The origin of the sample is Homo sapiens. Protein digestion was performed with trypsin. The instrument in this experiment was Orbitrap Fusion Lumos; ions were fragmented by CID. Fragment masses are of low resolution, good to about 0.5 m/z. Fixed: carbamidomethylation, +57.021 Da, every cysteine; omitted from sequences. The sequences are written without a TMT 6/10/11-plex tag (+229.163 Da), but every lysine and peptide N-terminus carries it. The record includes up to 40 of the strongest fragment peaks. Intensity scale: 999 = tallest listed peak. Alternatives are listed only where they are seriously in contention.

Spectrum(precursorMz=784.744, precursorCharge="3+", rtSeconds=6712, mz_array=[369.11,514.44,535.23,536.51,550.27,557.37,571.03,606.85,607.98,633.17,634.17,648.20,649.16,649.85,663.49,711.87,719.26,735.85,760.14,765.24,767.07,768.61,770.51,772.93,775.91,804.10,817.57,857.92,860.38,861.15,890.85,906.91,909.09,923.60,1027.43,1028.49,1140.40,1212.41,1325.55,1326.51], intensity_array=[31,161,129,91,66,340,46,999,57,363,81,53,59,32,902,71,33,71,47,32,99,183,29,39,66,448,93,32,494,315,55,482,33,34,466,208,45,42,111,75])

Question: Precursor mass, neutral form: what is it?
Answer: First m/z − 1.00728, then × 3: 2351.210 Da.

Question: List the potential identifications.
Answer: HAALCAMEVLPLALPS(ph)PPR
Estimated probability: 0.99

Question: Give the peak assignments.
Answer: 369.11 (y(3)), 514.44 (y(9)++), 535.23 (y(5)-H3PO4), 557.37 (b(8)++), 606.85 (b(9)++), 633.17 (y(5)), 634.17 (y(5) iso1), 648.20 (y(6)-H3PO4), 663.49 (b(10)++), 711.87 (b(11)++), 719.26 (y(7)-H3PO4), 768.61 (b(12)++), 804.10 (b(13)++), 860.38 (b(14)++), 1027.43 (y(9)), 1028.49 (y(9) iso1), 1140.40 (y(10)), 1212.41 (b(9)), 1325.55 (b(10)), 1326.51 (b(10) iso1)

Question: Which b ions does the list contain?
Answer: b8, b9, b10, b11, b12, b13 and b14.

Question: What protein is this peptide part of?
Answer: ATPase family AAA domain-containing protein 2B (ATAD2B, Q9ULI0), residues 924 to 942.

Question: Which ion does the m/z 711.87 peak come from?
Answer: m/z 711.87 = b(11)++; the first 11 residues (HAALCAMEVLP), charge 2+.